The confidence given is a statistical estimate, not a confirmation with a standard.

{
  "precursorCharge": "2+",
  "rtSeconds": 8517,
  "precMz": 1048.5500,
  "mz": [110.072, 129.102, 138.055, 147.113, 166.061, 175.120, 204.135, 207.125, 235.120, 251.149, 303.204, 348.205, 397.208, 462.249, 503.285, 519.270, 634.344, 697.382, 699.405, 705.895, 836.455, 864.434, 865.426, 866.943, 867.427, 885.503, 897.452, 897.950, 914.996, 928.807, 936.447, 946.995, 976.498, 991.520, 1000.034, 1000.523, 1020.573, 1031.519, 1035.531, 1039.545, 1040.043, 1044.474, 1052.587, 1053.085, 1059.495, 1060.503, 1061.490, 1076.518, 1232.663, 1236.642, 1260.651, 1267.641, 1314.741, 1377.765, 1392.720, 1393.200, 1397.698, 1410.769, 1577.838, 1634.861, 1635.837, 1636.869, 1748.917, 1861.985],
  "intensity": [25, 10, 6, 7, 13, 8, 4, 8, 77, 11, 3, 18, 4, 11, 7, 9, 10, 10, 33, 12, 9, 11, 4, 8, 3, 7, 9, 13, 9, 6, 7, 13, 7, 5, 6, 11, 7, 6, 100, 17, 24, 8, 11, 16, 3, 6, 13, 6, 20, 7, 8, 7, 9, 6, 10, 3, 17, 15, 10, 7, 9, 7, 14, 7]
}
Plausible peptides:
#1 PHINGPFTPDLAHPVAEVGK | 0.99
Modifications: none
Chemical formula: C96H146N26O27
Calculated monoisotopic mass: 2095.0851 Da
Matched intensity: 54%
Protein match: Aconitate hydratase, mitochondrial (ACO2, Q99798)
Taxon: Homo sapiens
Residues whose order the peaks leave open: P6-T8, P9-D10, L11-A12, P14-V15, A16-E17
Ions assigned: imm H at 110.07, y1-H2O at 129.10, y1 at 147.11, y2 at 204.14, a2 at 207.13, b2 at 235.12, internal HI at 251.15, y3 at 303.20, b3 at 348.21, internal PDLA at 397.21, b4 at 462.25, y5 at 503.29, b5 at 519.27, y7 at 699.41, y8 at 836.46, b8 at 864.43, b17 2+ at 897.45, b17 2+ isotope at 897.95, b18 2+ at 947.00, y19-NH3 2+ at 991.52, y19 2+ at 1000.03, p-H2O 2+ at 1039.55, p-NH3 2+ at 1040.04, b10-NH3 at 1059.50, b10 at 1076.52, y12 at 1232.66, b12 at 1260.65, b13 at 1397.70, y15 at 1577.84, y16 at 1634.86, y17 at 1748.92, y18 at 1861.99

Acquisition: This sample is of Homo sapiens origin. Conditions of this sample: material: cells; extract: HLA class I bound peptides (immunoprecipitation); fraction: SCX fraction 3. The spectra were recorded with HCD fragmentation.